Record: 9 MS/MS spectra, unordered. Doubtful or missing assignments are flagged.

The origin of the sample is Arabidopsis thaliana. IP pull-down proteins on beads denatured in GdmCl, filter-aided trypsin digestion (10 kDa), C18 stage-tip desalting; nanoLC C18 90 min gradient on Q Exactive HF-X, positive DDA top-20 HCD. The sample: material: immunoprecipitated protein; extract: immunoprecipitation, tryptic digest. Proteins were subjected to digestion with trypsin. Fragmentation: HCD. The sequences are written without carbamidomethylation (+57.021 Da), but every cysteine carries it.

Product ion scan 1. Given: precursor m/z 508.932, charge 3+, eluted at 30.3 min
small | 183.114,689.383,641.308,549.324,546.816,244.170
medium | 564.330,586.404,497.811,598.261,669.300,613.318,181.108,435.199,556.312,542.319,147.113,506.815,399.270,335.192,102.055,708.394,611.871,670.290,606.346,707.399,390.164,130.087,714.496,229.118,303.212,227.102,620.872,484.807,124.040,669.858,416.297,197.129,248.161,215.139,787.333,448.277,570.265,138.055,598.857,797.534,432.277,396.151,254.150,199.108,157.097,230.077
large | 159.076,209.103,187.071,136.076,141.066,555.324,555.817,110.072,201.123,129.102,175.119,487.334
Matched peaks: a(2) at 159.076; b(2) at 187.071; y(1) at 175.119; y(4) at 487.334; y(11)-H3PO4²⁺ at 564.330; y(5) at 586.404; y(11)²⁺ at 613.318; y(10)-H3PO4²⁺ at 506.815; y(3)-NH3 at 399.270; Imm-E at 102.055; y(6) at 714.496; y(2) at 303.212; y(12)-H3PO4²⁺ at 620.872; y(12)²⁺ at 669.858; y(3) at 416.297; y(7)-H3PO4 at 797.534; DGG internal at 230.077; y(4)²⁺ at 244.170
Sequence: GEIDGGTT(+79.97)KVAIKR
Est. probability: 90%
Not ruled out: GEIDGGT(+79.97)TKVAIKR (prob. 5%)

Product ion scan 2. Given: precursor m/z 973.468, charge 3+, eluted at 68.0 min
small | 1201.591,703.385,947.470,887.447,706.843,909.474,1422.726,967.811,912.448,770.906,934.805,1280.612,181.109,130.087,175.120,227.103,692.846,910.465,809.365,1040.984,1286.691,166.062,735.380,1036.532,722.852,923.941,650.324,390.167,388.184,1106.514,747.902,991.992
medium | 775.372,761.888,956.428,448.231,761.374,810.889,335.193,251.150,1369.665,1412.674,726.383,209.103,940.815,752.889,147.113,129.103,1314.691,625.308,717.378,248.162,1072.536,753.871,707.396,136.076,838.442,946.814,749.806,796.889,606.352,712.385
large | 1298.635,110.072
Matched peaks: y(12) at 1298.635; Imm-H at 110.072; b(13)²⁺ at 775.372; b(14)²⁺ at 810.889; y(3) at 335.193; b(2) at 251.150; y(13) at 1369.665; b(12) at 1412.674; b(13)-H3PO4²⁺ at 726.383; HA internal at 209.103; prec-H3PO4³⁺ at 940.815; y(1) at 147.113; y(1)-H2O at 129.103; b(12)-H3PO4 at 1314.691; b(11)²⁺ at 625.308; y(2) at 248.162; y(10) at 1072.536; y(14)²⁺ at 753.871; y(7) at 707.396; Imm-Y at 136.076; y(8) at 838.442; y(6) at 606.352; y(11) at 1201.591; b(7) at 887.447; b(12)²⁺ at 706.843; y(9) at 909.474; prec-NH3³⁺ at 967.811; y(12)-H2O at 1280.612; HA-CO internal at 181.109; y(1)-NH3 at 130.087; PE internal at 227.103; b(18)²⁺ at 1040.984; b(16)²⁺ at 923.941; PEY internal at 390.167; b(19)²⁺ at 1106.514; b(18)-H3PO4²⁺ at 991.992
Sequence: LHS(+79.97)TRVLGTFGYHAPEYAMTGTLSTK
Est. probability: 50%
Not ruled out: LHST(+79.97)RVLGTFGYHAPEYAMTGTLSTK (prob. 40%); LHSTRVLGT(+79.97)FGYHAPEYAMTGTLSTK (prob. 5%)

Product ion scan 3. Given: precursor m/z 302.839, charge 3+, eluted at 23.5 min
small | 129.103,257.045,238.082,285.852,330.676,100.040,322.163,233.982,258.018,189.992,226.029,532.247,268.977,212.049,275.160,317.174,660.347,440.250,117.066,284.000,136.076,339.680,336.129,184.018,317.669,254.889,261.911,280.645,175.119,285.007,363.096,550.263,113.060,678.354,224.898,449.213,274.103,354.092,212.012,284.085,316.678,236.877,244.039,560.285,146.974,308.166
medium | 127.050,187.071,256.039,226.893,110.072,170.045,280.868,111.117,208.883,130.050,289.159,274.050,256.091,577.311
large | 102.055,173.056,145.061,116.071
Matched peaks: y(1) at 116.071; Imm-H at 110.072; b(5)²⁺ at 289.159; b(5) at 577.311; b(6)-H2O²⁺ at 330.676; b(6)-H2O at 660.347; b(4) at 440.250; b(6)²⁺ at 339.680; b(5)-NH3²⁺ at 280.645; b(6) at 678.354; b(5)-NH3 at 560.285
Sequence: KPVDHTLP
Est. probability: 95%
Not ruled out: n/a
Peptide ends: one end was not made by the enzyme

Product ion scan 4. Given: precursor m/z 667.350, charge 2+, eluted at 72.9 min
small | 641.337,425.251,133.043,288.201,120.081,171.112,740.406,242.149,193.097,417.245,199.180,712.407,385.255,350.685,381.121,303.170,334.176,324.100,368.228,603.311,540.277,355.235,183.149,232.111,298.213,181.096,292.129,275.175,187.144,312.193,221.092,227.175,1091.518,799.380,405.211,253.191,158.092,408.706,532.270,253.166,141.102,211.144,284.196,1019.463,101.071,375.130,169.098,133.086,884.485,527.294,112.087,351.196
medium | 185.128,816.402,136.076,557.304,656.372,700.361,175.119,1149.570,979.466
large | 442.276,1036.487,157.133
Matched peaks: y(4) at 442.276; y(9) at 1036.487; a(2) at 157.133; b(2) at 185.128; y(7) at 816.402; Imm-Y at 136.076; y(5) at 557.304; y(6) at 656.372; y(1) at 175.119; y(10) at 1149.570; y(8) at 979.466; y(4)-NH3 at 425.251; Imm-C(cam) at 133.043; y(2) at 288.201; LG internal at 171.112; GY-CO internal at 193.097; LL-CO internal at 199.180; y(3) at 385.255; GYC internal at 381.121; LGY internal at 334.176; YC internal at 324.100; y(3)-NH3 at 368.228; y(5)-NH3 at 540.277; b(4) at 355.235; PL-CO internal at 183.149; b(3) at 298.213; GY internal at 221.092; LL internal at 227.175; y(7)-NH3 at 799.380; y(1)-NH3 at 158.092; y(7)²⁺ at 408.706; PL internal at 211.144; LLG internal at 284.196; y(9)-NH3 at 1019.463; CVD internal at 375.130; Imm-R-NH3 at 112.087
Sequence: ALLGYCVDGPLR
Est. probability: 99%
Not ruled out: n/a
Peptide ends: one end was not made by the enzyme

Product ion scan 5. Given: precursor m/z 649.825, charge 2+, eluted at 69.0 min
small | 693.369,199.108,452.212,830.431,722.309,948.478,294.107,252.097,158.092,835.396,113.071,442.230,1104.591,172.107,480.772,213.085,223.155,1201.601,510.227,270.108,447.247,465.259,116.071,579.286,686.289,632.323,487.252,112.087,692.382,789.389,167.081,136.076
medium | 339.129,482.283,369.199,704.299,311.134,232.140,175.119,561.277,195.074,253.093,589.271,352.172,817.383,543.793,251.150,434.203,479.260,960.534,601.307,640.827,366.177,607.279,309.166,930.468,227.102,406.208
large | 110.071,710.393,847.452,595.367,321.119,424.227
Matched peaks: -
Sequence: no confident match

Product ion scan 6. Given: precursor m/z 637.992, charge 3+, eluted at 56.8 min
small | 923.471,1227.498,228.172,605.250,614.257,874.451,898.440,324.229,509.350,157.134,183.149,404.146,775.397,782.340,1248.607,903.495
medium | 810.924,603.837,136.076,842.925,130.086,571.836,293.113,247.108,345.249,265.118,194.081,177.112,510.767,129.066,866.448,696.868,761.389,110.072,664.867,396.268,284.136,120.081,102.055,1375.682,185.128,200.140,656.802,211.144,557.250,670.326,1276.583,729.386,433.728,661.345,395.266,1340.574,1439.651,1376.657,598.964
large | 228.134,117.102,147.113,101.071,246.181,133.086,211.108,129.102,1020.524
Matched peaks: b(2) at 228.134; y(1) at 147.113; Imm-Q at 101.071; y(2) at 246.181; b(2)-NH3 at 211.108; y(1)-H2O at 129.102; y(14)-CH4SO²⁺ at 810.924; y(10)²⁺ at 603.837; Imm-Y at 136.076; y(14)²⁺ at 842.925; y(1)-NH3 at 130.086; y(10)-CH4SO²⁺ at 571.836; y(3) at 345.249; y(12)²⁺ at 696.868; y(13)²⁺ at 761.389; y(12)-CH4SO²⁺ at 664.867; Imm-F at 120.081; Imm-E at 102.055; a(2) at 200.140; y(13)-CH4SO²⁺ at 729.386; y(11)²⁺ at 661.345; y(2)-H2O at 228.172; y(15)-NH3²⁺ at 898.440; y(8) at 903.495
Sequence: VQYEADFRPNM(+15.99)SIVVK
Est. probability: 95%
Not ruled out: n/a
Peptide ends: one end was not made by the enzyme

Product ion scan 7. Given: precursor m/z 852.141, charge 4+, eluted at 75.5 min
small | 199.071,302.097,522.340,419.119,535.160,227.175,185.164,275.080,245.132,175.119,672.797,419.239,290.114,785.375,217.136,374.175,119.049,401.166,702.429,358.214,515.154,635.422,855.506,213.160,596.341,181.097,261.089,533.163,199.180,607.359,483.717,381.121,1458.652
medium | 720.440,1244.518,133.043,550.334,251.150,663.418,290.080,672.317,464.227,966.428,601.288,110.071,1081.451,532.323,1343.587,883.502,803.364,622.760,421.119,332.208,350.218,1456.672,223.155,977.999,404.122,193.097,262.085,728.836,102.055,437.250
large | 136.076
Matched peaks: Imm-Y at 136.076; b(7) at 720.440; y(10) at 1244.518; Imm-C(cam) at 133.043; b(5) at 550.334; b(2) at 251.150; b(6) at 663.418; CE internal at 290.080; y(6) at 672.317; y(4) at 464.227; y(8) at 966.428; y(5) at 601.288; Imm-H at 110.071; y(9) at 1081.451; b(5)-H2O at 532.323; y(11) at 1343.587; b(8) at 883.502; y(7) at 803.364; y(10)²⁺ at 622.760; CEM internal at 421.119; b(3) at 350.218; y(12) at 1456.672; a(2) at 223.155; ENC internal at 404.122; CE-CO internal at 262.085; y(12)²⁺ at 728.836; Imm-E at 102.055; b(4) at 437.250; a(5) at 522.340; CEE internal at 419.119; NCEM internal at 535.160; LI internal at 227.175; LV-CO internal at 185.164; NC internal at 275.080; MI internal at 245.132; y(1) at 175.119; b(4)-H2O at 419.239; y(13)²⁺ at 785.375; MI-CO internal at 217.136; EMI internal at 374.175; b(7)-H2O at 702.429; MIL internal at 358.214; a(6) at 635.422; a(8) at 855.506; LV internal at 213.160; EM internal at 261.089; CEEN internal at 533.163; LI-CO internal at 199.180; y(8)²⁺ at 483.717; GYC internal at 381.121
Sequence: HLVSLIGYCEENCEMILVYDYMAHGTMR selected as M+1
Est. probability: 95%
Not ruled out: n/a

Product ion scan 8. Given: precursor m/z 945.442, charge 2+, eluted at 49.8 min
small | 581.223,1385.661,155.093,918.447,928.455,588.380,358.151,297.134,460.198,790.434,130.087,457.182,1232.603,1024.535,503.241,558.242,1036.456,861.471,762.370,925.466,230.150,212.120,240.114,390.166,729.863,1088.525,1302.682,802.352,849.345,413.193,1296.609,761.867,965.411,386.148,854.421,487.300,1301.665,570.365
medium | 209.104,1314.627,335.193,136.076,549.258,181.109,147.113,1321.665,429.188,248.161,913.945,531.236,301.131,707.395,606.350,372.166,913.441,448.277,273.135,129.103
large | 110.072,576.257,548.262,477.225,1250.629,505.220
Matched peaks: Imm-H at 110.072; b(5) at 576.257; a(5) at 548.262; a(4) at 477.225; y(12)-CH4SO at 1250.629; b(4) at 505.220; HA internal at 209.104; y(12) at 1314.627; y(3) at 335.193; Imm-Y at 136.076; HA-CO internal at 181.109; y(1) at 147.113; y(13)-CH4SO at 1321.665; GYHA internal at 429.188; y(2) at 248.161; prec-CH4SO²⁺ iso1 at 913.945; YH internal at 301.131; y(7) at 707.395; y(6) at 606.350; YHA internal at 372.166; prec-CH4SO²⁺ at 913.441; y(4) at 448.277; YH-CO internal at 273.135; y(1)-H2O at 129.103; y(13) at 1385.661; GYH internal at 358.151; y(8)-CH4SO at 790.434; y(1)-NH3 at 130.087; y(10)-CH4SO at 1024.535; b(5)-H2O at 558.242; b(9) at 1036.456; y(9)-CH4SO at 861.471; y(14)²⁺ iso1 at 762.370; y(9) at 925.466; y(2)-H2O at 230.150; PEY internal at 390.166; y(14)-CH4SO²⁺ at 729.863; y(10) at 1088.525; b(7) at 802.352; y(12)-H2O at 1296.609; y(14)²⁺ at 761.867; b(8) at 965.411
Sequence: FGYHAPEYAM(+15.99)TGTLSTK
Est. probability: 99%
Not ruled out: n/a
Peptide ends: one end was not made by the enzyme

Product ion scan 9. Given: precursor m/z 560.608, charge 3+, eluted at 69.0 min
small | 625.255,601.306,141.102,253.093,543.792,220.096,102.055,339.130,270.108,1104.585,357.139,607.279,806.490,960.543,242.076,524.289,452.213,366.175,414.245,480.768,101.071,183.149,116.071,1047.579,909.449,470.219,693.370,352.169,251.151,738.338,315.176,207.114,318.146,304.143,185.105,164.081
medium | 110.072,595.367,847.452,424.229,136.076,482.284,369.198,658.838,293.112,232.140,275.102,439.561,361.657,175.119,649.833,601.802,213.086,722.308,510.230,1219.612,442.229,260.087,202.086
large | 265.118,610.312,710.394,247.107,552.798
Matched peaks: y(6) at 710.394; y(10)²⁺ at 552.798; Imm-H at 110.072; y(5) at 595.367; y(7) at 847.452; y(7)²⁺ at 424.229; y(4) at 482.284; y(3) at 369.198; y(2) at 232.140; y(1) at 175.119; y(11)-NH3²⁺ iso1 at 601.802; y(11)-NH3²⁺ at 601.306; HD internal at 253.093; y(10)-H2O²⁺ at 543.792; a(1) at 102.055; y(10) at 1104.585; y(8) at 960.543; y(9)²⁺ at 524.289; LHD internal at 366.175; y(8)²⁺ at 480.768; y(9) at 1047.579; y(6)-NH3 at 693.370; y(3)-NH3 at 352.169; LH internal at 251.151; y(3)²⁺ at 185.105
Sequence: EFANNGSLHDILHGR
Est. probability: 90%
Not ruled out: n/a
Peptide ends: one end was not made by the enzyme